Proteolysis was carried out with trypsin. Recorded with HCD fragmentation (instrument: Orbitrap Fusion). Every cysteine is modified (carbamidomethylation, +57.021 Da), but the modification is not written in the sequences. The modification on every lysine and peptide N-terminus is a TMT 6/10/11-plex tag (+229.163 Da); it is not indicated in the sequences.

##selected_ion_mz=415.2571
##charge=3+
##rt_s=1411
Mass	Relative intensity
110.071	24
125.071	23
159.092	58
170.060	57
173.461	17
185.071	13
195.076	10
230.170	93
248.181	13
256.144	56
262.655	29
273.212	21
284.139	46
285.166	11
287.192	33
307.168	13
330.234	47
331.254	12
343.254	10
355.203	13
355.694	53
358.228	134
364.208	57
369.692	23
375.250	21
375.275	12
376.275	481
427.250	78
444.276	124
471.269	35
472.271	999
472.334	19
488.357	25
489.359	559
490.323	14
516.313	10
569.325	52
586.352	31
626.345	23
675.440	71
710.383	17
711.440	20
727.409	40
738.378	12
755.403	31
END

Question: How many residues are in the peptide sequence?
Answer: A total of 7 residues.

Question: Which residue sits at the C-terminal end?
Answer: Lysine, i.e. K.

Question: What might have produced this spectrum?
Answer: GANPWIK
Certainty: 0.99

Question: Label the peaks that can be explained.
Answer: 472.271 = b3; 489.359 = y2; 376.275 = y1; 358.228 = b2; 444.276 = a3; 230.170 = whole tag; 675.440 = y3; 159.092 = imm(W); 256.144 = int(PW-28); 569.325 = b4; 330.234 = a2; 284.139 = int(PW); 727.409 = a5; 287.192 = b1; 755.403 = b5; 472.334 = y2-17; 738.378 = b5-17

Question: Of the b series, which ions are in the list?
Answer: b1, b2, b3, b4 and b5.